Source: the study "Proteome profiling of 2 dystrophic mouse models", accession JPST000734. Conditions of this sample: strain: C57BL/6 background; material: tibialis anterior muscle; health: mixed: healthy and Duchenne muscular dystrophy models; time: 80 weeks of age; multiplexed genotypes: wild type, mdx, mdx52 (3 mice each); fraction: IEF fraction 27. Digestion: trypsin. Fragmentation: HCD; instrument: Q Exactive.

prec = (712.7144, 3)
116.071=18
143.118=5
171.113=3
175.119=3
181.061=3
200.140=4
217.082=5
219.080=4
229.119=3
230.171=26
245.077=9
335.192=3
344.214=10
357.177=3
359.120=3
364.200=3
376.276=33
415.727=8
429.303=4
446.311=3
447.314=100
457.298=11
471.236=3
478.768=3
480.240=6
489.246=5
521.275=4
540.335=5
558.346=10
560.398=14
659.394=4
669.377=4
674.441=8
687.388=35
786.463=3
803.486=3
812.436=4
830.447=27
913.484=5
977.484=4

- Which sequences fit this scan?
  [TMT6plex]-NLTEE[Methyl]M[Oxidation]AGLDENIAK[TMT6plex]
Match probability: 90%

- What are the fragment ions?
  143.118: internal GL-CO, 171.113: internal GL, 217.082: internal DE-CO, 219.080: internal M[Oxidation]A, 229.119: internal LD, 230.171: tag ion, 245.077: internal DE, 344.214: b1, 357.177: internal ENI, 359.120: internal DEN, 376.276: y1, 429.303: a2, 447.314: y2, 457.298: b2, 540.335: b3-H2O, 558.346: b3, 560.398: y3, 659.394: a4, 669.377: b4-H2O, 674.441: y4, 687.388: b4, 786.463: y5-NH3, 803.486: y5, 812.436: b5-H2O, 830.447: b5, 913.484: b6-CH4SO, 977.484: b6

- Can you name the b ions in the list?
  b1, b2, b3, b4, b5 and b6.

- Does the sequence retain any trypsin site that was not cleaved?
  Zero missed sites.

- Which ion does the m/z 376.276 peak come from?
  The identity of the m/z 376.276 peak is y1: the last residue (K), charge 1+.